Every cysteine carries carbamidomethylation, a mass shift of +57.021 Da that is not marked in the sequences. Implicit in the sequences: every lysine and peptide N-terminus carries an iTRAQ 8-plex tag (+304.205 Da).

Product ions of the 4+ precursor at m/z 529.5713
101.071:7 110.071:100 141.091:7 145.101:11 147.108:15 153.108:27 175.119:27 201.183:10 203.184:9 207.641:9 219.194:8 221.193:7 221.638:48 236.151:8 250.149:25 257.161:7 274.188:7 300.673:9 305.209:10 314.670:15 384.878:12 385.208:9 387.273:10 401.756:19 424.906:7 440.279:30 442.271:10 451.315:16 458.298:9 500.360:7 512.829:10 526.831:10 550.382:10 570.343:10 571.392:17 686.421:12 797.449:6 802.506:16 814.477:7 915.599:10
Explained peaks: 451.315 is y(1)+ +K; 550.382 is y(2)+ +V; 440.279 is y(5)++ +SEI; 802.506 is b(4)+; 401.756 is b(4)++; 915.599 is b(5)+ +L; 458.298 is b(5)++; 526.831 is b(6)++ +H; 570.343 is b(7)++ +S; 110.071 is H immonium
Matches:
#1 RLIDLHSPSEIVK | almost certain
Modified residues: only the fixed ones | Molecular formula: C81[13C]14H163N25[15N]2O26 | Calculated mass: 2114.2673 Da | Backbone bonds with an ion: 7 of 12 | Observed mass: 2114.256 Da | Order taken from the database: R1-D4, S9-I11

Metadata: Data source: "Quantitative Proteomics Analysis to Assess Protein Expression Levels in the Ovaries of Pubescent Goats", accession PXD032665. Sample: Capra hircus. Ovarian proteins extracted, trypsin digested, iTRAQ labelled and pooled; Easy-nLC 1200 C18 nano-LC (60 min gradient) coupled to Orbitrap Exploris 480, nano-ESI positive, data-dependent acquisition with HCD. Experimental condition: strain: Anhui white goat; material: ovary; itraq mix: prepubertal and pubertal ovaries. Cleavage enzyme: trypsin.